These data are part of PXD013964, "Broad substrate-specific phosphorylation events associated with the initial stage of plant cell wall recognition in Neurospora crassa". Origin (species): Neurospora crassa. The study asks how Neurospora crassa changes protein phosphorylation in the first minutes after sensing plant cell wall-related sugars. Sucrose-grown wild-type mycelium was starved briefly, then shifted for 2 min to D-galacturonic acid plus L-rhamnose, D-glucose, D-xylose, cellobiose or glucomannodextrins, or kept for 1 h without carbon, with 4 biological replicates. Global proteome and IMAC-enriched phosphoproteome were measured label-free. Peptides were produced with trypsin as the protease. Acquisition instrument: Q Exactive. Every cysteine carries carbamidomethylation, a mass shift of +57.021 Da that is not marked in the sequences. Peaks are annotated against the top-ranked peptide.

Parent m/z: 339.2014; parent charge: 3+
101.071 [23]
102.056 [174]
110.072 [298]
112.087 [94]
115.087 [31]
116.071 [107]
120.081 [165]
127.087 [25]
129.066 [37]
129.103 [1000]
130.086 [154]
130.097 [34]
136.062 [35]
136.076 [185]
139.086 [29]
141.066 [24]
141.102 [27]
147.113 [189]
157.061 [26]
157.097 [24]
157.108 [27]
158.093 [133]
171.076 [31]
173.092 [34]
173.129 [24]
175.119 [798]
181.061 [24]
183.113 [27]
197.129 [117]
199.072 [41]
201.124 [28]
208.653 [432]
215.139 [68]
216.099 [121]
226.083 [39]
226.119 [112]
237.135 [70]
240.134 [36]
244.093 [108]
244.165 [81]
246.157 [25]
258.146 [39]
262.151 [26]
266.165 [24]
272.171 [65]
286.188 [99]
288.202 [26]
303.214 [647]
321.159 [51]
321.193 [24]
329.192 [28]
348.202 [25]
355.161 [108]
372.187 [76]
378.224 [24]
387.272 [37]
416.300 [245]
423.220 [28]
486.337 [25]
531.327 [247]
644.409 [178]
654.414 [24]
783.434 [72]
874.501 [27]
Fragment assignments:
m/z 175.119: y1 +R
m/z 303.214: y2 +K
m/z 416.300: y3 +L
m/z 208.653: y3 2+
m/z 531.327: y4 +D
m/z 266.165: y4 2+
m/z 644.409: y5 +L
m/z 372.187: b3 +KNE
m/z 157.108: y1-H2O
m/z 158.093: y1-NH3
m/z 286.188: y2-NH3
m/z 378.224: y6-H2O 2+
m/z 226.119: b2-NH3
m/z 355.161: b3-NH3
m/z 216.099: NE-CO internal
m/z 226.083: NE-H2O internal
m/z 244.093: NE internal
m/z 102.056: imm. E
m/z 112.087: imm. R-NH3
Candidate peptides:
1. KNELDLKR: 0.99
PTMs: none | Error: +0.2 ppm | Explained intensity: 51% | Bonds covered: 5 of 7 | Source protein: choline-phosphate cytidylyltransferase (NCU03880, Q7RXH0) | Position in protein: 352-359 | Organism: Neurospora crassa | Observed mass: 1014.582 Da